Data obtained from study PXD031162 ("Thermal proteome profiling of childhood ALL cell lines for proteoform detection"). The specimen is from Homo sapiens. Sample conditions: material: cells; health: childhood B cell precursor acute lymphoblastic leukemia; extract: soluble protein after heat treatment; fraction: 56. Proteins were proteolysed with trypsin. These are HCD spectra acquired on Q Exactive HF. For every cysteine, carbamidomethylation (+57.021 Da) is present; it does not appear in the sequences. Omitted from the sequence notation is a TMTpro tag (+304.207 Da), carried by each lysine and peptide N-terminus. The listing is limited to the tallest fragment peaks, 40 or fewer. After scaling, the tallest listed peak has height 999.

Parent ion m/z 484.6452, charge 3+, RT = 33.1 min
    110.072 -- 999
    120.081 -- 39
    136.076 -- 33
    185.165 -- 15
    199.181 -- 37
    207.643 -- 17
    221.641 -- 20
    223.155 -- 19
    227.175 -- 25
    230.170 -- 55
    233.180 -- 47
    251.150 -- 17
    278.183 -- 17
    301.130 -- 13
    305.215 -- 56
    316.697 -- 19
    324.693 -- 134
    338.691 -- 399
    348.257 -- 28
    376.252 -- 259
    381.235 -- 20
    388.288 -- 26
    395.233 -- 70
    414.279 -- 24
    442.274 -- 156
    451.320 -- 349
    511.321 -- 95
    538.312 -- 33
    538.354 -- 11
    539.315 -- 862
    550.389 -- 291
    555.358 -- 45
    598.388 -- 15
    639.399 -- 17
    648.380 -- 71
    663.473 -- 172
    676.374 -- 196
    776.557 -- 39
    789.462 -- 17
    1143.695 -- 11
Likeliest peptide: AYHLLVK (98%)
Precursor error: -1.3 ppm
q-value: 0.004
Protein's organism: Homo sapiens
Observed mass: 1450.914 Da
Order not shown by the fragments: none
Peak annotations:
451.32 → y1+
550.39 → y2+
663.47 → y3+
776.56 → y4+
376.25 → b1+
539.32 → b2+
676.37 → b3+
338.69 → b3++
789.46 → b4+
395.23 → b4++
348.26 → a1+
511.32 → a2+
648.38 → a3+
199.18 → internal LL-CO
223.16 → internal HL-CO
227.18 → internal LL
251.15 → internal HL
301.13 → internal YH
110.07 → imm(H)
136.08 → imm(Y)
305.22 → cleaved tag